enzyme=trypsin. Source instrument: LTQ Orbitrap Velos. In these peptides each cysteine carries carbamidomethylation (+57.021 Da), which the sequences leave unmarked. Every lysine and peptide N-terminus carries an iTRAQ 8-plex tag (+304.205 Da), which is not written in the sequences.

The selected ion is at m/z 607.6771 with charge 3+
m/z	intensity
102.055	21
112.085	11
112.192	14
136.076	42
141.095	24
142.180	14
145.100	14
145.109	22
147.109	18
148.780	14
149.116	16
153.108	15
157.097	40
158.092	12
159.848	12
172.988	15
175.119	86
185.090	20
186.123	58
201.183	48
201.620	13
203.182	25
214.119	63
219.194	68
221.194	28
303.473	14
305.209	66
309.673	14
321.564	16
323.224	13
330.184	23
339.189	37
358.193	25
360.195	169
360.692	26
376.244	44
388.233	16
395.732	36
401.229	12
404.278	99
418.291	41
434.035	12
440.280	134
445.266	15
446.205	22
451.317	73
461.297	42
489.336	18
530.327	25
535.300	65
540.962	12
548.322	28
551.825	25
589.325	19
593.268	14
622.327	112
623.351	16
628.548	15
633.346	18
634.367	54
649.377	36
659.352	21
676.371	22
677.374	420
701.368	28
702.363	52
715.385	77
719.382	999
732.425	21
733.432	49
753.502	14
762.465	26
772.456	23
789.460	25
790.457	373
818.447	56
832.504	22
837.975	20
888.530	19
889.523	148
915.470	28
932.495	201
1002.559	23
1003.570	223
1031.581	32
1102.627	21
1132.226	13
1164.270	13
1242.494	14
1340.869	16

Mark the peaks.
175.119: y1 +R; 388.233: y3 +NV; 535.300: y4 +F; 622.327: y5 +S; 719.382: y6 +P; 360.195: y6++; 818.447: y7 +V; 932.495: y8 +N; 1031.581: y9 +V; 404.278: b1 +V; 461.297: b2 +G; 677.374: b4 +SQ[+0.9840]; 790.457: b5 +L; 889.523: b6 +V; 1003.570: b7 +N; 1102.627: b8 +V; 158.092: y1-NH3; 701.368: y6-H2O; 702.363: y6-NH3; 915.470: y8-NH3; 530.327: b3-H2O; 772.456: b5-H2O; 649.377: a4; 762.465: a5; 157.097: internal PS-CO; 185.090: internal PS; 186.123: internal VN-CO; 214.119: internal VN; 446.205: internal PSFN; 112.085: immonium R-NH3; 305.209: intact tag

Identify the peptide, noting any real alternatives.
VGSQ[+0.9840]LVNVPSFNVR
Conf.: very strong

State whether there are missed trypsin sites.
The peptide contains none.

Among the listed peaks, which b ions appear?
b1, b2, b4, b5, b6, b7 and b8.

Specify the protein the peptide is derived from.
Small ribosomal subunit protein uS4 N-terminal domain-containing protein (PTTT1_LOCUS29513, A0A8J9X856), residues 128 to 141.

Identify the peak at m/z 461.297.
The peak at m/z 461.297 is assigned to b2, which represents the first 2 residues (VG), charge 1+.